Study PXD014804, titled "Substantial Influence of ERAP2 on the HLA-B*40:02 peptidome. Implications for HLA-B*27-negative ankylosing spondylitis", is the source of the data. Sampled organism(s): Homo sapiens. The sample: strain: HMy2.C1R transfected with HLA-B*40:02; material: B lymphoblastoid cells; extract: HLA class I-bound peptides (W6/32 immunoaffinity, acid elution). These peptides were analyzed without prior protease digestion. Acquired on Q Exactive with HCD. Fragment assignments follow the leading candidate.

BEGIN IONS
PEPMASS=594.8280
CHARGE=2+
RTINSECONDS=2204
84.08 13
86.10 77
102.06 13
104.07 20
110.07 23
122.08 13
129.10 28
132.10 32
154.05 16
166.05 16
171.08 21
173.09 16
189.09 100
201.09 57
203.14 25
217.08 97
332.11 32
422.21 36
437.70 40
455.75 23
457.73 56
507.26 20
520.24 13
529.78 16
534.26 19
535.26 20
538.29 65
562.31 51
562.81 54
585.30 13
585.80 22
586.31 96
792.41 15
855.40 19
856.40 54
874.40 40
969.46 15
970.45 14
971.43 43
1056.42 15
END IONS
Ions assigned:
m/z 84.08: K-17 immonium
m/z 86.10: L/I immonium
m/z 102.06: E immonium
m/z 132.10: y1
m/z 455.75: b7^2
m/z 586.31: precursor-17^2
Likeliest peptide: REKNRPEFL
Confidence: 90%
Modified residues: none
Molecular formula: C52H85N17O15
Monoisotopic mass: 1187.6411 Da
Precursor error: +0.3 ppm
Matched intensity: 19%
Cleavages seen: 2 of 8
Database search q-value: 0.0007
Neutral mass: 1187.641 Da